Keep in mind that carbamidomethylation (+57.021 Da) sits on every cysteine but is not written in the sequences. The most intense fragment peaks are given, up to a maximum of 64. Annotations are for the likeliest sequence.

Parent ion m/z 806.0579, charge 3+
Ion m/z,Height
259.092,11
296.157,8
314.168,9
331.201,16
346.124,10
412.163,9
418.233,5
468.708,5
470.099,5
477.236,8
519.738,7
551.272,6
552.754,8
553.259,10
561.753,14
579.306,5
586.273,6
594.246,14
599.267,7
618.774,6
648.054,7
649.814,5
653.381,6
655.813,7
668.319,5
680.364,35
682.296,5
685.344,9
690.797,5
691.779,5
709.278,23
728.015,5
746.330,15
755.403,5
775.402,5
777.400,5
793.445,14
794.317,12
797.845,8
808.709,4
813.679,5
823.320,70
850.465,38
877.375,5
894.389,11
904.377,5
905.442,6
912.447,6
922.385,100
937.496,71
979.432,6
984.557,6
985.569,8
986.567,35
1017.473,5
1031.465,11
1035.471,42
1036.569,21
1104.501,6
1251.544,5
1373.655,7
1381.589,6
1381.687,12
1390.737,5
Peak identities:
mz,ion
1381.687,y11
594.246,b5
709.278,b6 +D
823.320,b7 +N
922.385,b8 +V
1035.471,b9 +I
904.377,b8-18
1017.473,b9-18
894.389,a8
Possible sequences:
  SDDIYDNVIGTEFERMIKDR | 80%

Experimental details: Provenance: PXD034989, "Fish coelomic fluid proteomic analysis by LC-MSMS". Protease for the digest: trypsin. MS/MS acquired on timsTOF Pro.